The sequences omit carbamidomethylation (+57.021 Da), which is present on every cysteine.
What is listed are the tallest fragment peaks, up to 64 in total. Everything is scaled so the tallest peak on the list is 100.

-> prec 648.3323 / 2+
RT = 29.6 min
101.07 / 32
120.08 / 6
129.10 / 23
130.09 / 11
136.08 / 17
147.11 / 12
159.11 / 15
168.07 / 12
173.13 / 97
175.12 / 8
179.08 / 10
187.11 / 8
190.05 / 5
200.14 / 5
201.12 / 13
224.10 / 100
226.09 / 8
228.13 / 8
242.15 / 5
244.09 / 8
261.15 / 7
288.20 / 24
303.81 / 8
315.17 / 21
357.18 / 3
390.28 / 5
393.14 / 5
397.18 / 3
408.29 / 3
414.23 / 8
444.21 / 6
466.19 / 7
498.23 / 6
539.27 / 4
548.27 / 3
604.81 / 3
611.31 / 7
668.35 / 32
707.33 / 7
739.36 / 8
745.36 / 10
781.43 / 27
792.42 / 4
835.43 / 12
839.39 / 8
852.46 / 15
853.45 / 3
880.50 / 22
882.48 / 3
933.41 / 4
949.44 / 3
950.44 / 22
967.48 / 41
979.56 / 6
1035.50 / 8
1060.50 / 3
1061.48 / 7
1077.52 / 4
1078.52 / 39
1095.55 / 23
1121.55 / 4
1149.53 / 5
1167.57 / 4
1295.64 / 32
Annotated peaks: none made
Proposed peptide: no reliable match
Precursor neutral mass: 1294.650 Da

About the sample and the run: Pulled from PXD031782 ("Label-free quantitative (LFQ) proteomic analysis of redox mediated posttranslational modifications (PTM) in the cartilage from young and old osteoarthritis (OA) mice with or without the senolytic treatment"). Species of origin: Mus musculus. Experimental condition: strain: C57BL/6; material: knee joint cartilage; health: osteoarthritis (anterior cruciate ligament transection). The digestion used trypsin. Analysis was carried out on Q Exactive HF.